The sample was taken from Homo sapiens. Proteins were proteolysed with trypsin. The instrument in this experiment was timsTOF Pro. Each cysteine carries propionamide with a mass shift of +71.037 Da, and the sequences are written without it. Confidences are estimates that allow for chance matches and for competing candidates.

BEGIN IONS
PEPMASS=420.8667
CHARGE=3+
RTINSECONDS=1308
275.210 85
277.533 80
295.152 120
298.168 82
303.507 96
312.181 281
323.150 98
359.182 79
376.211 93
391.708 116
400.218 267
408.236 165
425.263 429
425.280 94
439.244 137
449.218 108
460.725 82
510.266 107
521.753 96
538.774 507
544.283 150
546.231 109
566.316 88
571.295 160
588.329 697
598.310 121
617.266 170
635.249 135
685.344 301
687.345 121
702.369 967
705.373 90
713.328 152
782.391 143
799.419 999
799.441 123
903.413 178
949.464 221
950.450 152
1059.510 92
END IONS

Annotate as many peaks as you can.
312.18  y2
425.26  y3
588.33  y4
702.37  y5
799.42  y6
400.22  y6²⁺
295.15  y2-NH3
408.24  y3-NH3
571.30  y4-NH3
685.34  y5-NH3
782.39  y6-NH3
391.71  y6-NH3²⁺
449.22  y7-NH3²⁺

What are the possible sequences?
AMSGDPNYLHR
Chance of being right: 0.99

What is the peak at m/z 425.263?
Assignment for m/z 425.263: y3, i.e. the last 3 residues (LHR), charge 1+.

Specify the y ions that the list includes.
y2, y3, y4, y5 and y6.

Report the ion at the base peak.
Peak m/z 799.419 -> y6: the last 6 residues (PNYLHR), charge 1+.